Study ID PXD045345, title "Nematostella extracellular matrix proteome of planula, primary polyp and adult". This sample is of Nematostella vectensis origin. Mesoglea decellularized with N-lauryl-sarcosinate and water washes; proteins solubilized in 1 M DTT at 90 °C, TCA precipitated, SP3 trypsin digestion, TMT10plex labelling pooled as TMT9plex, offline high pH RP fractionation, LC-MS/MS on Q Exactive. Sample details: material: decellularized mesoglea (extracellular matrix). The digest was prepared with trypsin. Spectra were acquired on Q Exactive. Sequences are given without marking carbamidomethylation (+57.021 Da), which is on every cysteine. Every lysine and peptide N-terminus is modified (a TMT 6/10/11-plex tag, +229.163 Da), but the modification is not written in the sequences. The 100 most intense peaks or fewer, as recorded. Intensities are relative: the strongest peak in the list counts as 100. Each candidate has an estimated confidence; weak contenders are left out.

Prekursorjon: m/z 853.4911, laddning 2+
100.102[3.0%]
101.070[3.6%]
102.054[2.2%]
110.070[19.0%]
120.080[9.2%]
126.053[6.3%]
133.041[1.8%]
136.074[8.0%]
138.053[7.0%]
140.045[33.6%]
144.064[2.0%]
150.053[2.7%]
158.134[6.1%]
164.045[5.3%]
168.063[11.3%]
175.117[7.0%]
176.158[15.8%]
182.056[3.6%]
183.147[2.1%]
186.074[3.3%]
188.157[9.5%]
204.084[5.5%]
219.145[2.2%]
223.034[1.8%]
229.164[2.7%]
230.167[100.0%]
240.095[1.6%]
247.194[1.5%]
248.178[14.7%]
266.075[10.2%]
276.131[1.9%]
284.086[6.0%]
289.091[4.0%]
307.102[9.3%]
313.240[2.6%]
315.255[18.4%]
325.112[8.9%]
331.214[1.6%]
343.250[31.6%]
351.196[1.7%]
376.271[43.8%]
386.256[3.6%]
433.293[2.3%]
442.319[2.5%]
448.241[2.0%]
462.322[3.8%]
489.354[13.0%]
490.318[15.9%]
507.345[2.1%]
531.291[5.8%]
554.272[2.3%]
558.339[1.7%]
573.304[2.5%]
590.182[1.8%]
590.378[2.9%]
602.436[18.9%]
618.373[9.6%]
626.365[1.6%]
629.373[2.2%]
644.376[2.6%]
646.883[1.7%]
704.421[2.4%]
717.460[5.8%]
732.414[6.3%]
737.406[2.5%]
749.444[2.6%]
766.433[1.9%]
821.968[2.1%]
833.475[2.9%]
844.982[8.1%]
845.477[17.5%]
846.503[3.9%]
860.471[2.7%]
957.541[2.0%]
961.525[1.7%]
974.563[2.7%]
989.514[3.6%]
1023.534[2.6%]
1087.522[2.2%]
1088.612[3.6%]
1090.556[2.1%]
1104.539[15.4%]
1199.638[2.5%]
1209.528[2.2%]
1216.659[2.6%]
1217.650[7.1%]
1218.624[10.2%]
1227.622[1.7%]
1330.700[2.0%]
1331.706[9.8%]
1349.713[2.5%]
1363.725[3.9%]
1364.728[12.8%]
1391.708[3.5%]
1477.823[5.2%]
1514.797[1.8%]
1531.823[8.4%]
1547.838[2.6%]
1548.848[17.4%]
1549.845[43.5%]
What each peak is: [(376.271, "y1+"), (489.354, "y2+"), (602.436, "y3+"), (717.460, "y4+"), (846.503, "y5+"), (974.563, "y6+"), (1216.659, "y8+"), (1363.725, "y9+"), (343.250, "b1+"), (490.318, "b2+"), (618.373, "b3+"), (732.414, "b4+"), (860.471, "b5+"), (989.514, "b6+"), (1104.539, "b7+"), (1330.700, "b9+"), (957.541, "y6-NH3+"), (1199.638, "y8-NH3+"), (1087.522, "b7-NH3+"), (315.255, "a1+"), (462.322, "a2+"), (590.378, "a3+"), (704.421, "a4+"), (961.525, "a6+"), (844.982, "precursor-NH3++"), (101.070, "imm Q"), (102.054, "imm E"), (120.080, "imm F"), (230.167, "cleaved tag")]
Putative peptide: LFQNQEDLLK
Confidence in the match: confident
PTMs: only the fixed ones
Molecular formula: C72[13C]8H130N16[15N]2O22
Monoisotopic mass: 1704.9816 Da
Bond coverage: 9 of 9
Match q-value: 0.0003
Protein match: Paired amphipathic helix protein Sin3a (NEMVEDRAFT_v1g104010, A7S4D8)
Protein positions: 263-272
Taxon: Nematostella vectensis
Neutral mass: 1704.968 Da
Order taken from the database: none